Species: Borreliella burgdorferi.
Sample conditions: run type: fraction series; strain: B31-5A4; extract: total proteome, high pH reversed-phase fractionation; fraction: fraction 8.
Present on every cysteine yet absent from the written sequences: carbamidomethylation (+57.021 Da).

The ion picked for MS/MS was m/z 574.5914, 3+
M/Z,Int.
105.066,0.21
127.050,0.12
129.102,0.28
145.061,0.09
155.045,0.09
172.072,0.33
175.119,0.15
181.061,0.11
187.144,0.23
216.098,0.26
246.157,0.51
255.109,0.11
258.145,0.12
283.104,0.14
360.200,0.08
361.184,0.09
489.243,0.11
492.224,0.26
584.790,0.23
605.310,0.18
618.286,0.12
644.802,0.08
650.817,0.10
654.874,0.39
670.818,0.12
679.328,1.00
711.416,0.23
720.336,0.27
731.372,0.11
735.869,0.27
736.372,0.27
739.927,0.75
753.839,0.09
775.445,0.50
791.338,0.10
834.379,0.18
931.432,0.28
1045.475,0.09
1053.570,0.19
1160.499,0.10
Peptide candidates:
  SQAM(ox)KDNPNDLMDAR (prob. 0.99)
Elemental formula: C67H112N22O27S2 | Error: +0.9 ppm | Intensity explained: 29% | Observed mass: 1720.752 Da
Interpreted peaks: 175.119 y1; 216.098 b2; 246.157 y2; 361.184 y3; 492.224 y4; 605.310 y5; 644.802 y11²⁺; 720.336 y6; 753.839 y13²⁺; 791.338 b7; 834.379 y7; 931.432 y8; 1045.475 y9; 1160.499 y10